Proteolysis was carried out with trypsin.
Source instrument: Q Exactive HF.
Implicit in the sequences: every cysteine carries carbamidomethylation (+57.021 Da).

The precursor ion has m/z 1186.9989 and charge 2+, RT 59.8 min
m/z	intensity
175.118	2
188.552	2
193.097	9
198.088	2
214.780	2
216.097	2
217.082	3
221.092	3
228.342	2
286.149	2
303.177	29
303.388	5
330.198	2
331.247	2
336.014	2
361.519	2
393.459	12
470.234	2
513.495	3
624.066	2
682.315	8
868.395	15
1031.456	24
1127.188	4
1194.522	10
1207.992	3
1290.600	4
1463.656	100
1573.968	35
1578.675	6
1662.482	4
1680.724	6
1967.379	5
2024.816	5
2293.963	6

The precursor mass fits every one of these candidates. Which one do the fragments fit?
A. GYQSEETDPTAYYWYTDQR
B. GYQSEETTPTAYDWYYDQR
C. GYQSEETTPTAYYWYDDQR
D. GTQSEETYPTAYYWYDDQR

A, namely GYQSEETDPTAYYWYTDQR.

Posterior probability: 99%
Annotated peaks: 175.118 (y1+ +R) | 303.177 (y2+ +Q) | 682.315 (y5+ +YTD) | 868.395 (y6+ +W) | 1031.456 (y7+ +Y) | 1194.522 (y8+ +Y) | 1463.656 (y11+ +PTA) | 1578.675 (y12+ +D) | 221.092 (b2+ +GY) | 286.149 (y2-NH3+) | 193.097 (a2+) | 198.088 (int(QS-H2O)) | 216.097 (int(QS)) | 217.082 (int(SE))